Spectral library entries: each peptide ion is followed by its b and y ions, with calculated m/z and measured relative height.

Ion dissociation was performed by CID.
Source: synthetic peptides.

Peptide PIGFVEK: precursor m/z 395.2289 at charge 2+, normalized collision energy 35
147.1128,40 <y1+>
211.1441,170 <b2+>
268.1656,20 <b3+>
276.1554,20 <y2+>
375.2238,20 <y3+>
415.2340,20 <b4+>
514.3024,20 <b5+>
522.2922,20 <y4+>
579.3137,1000 <y5+>
643.3450,50 <b6+>
692.3978,170 <y6+>

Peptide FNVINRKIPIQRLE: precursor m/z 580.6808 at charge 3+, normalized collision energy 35
261.1445,40 <y2+>
262.1186,140 <b2+>
361.1870,60 <b3+>
378.2242,380 <y6++>
417.2456,40 <y3+>
434.7662,80 <y7++>
436.7587,90 <b7++>
474.2711,20 <b4+>
493.3007,780 <b8++>
498.8137,40 <y8++>
541.8271,40 <b9++>
545.3042,190 <y4+>
598.3691,10 <b10++>
633.8857,120 <y10++>
658.3882,70 <y5+>
662.3984,20 <b11++>
690.4277,310 <y11++>
739.9619,140 <y12++>
740.4490,150 <b12++>
744.4152,40 <b6+>
755.4410,1000 <y6+>
796.9910,130 <b13++>
868.5251,40 <y7+>
872.5101,100 <b7+>
985.5942,170 <b8+>

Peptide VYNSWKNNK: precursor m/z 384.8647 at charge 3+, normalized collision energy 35
261.1557,71 <y2+>
263.1390,71 <b2+>
375.1987,190 <y3+>
377.1819,24 <b3+>
445.7276,857 <y7++>
446.7192,48 <b7++>
503.2936,262 <y4+>
527.2593,1000 <y8++>

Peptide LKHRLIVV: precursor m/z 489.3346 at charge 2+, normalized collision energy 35
217.1547,70 <y2+>
242.1863,120 <b2+>
324.7188,20 <b5++>
368.7451,90 <y6++>
379.2452,20 <b3+>
381.2609,260 <b6++>
430.7951,1000 <b7++>
432.7925,70 <y7++>
535.3463,20 <b4+>
599.4239,50 <y5+>
648.4304,30 <b5+>
736.4828,480 <y6+>
761.5145,150 <b6+>
860.5829,20 <b7+>

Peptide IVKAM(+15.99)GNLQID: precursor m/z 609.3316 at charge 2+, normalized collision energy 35
213.1598,60 <b2+>
247.1288,180 <y2+>
341.2547,30 <b3+>
375.1874,50 <y3+>
412.2918,40 <b4+>
422.2415,30 <b8++>
486.2708,350 <b9++>
488.2715,60 <y4+>
503.2553,60 <y9++>
542.8128,1000 <b10++>
552.7896,40 <y10++>
559.3272,210 <b5+>
616.3487,20 <b6+>
659.3359,80 <y6+>
730.3916,100 <b7+>
806.3713,50 <y7+>
843.4757,170 <b8+>
877.4084,160 <y8+>
971.5342,570 <b9+>
1005.5034,290 <y9+>